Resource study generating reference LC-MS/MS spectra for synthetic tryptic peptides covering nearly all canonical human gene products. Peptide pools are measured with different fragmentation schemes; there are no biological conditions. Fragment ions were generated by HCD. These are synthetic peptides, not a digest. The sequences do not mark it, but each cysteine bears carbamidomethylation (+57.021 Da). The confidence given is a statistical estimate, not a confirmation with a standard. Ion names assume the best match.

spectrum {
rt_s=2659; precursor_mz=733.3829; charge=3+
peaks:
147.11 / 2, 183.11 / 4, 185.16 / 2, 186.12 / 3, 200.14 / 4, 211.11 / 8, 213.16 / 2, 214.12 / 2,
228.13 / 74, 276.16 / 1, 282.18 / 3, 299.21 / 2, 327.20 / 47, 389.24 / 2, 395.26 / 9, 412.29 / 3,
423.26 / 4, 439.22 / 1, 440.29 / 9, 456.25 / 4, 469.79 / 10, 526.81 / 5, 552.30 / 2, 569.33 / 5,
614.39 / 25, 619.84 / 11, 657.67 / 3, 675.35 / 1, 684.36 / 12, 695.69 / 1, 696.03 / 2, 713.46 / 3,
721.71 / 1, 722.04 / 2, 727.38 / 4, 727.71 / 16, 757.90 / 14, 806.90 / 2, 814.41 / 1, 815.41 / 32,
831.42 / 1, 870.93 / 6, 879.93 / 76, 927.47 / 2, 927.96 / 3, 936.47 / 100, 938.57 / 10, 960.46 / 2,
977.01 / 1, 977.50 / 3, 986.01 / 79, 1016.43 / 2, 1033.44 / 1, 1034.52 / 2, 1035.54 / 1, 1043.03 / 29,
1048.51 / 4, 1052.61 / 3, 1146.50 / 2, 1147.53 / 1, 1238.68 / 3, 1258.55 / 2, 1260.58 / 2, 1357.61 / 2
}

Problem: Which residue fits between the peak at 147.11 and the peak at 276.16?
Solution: It works out to 129.05, which fits glutamate (E) (residue mass 129.04).

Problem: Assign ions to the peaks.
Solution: 147.11 is y1 +K, 276.16 is y2 +E, 389.24 is y3 +L, 614.39 is y5 +PK, 713.46 is y6 +V, 938.57 is y8 +PQ, 469.79 is y8++, 1052.61 is y9 +N, 526.81 is y9++, 1238.68 is y11 +GE, 619.84 is y11++, 757.90 is y13++ +FE, 815.41 is y14++ +D, 879.93 is y15++ +E, 936.47 is y16++ +L, 986.01 is y17++ +V, 657.67 is y17+++, 1043.03 is y18++ +N, 695.69 is y18+++, 228.13 is b2 +IN, 327.20 is b3 +V, 440.29 is b4 +L, 569.33 is b5 +E, 684.36 is b6 +D, 831.42 is b7 +F, 960.46 is b8 +E, 1260.58 is b11 +GEN, 675.35 is y12-H2O++, 806.90 is y14-NH3++, 870.93 is y15-H2O++, 927.47 is y16-H2O++, 927.96 is y16-NH3++, 977.01 is y17-H2O++, 977.50 is y17-NH3++, 1034.52 is y18-NH3++, 211.11 is b2-NH3, 423.26 is b4-NH3, 552.30 is b5-NH3, 814.41 is b7-NH3, 200.14 is a2, 299.21 is a3, 412.29 is a4, 727.38 is precursor-H2O+++, 727.71 is precursor-NH3+++, 185.16 is int(VL-CO), 186.12 is int(NV-CO), 213.16 is int(VL), 214.12 is int(NV), 456.25 is int(NVLE), 696.03 is y18+++ iso1

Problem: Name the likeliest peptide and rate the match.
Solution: INVLEDFEGENPQVPKLEK, near certain, 99%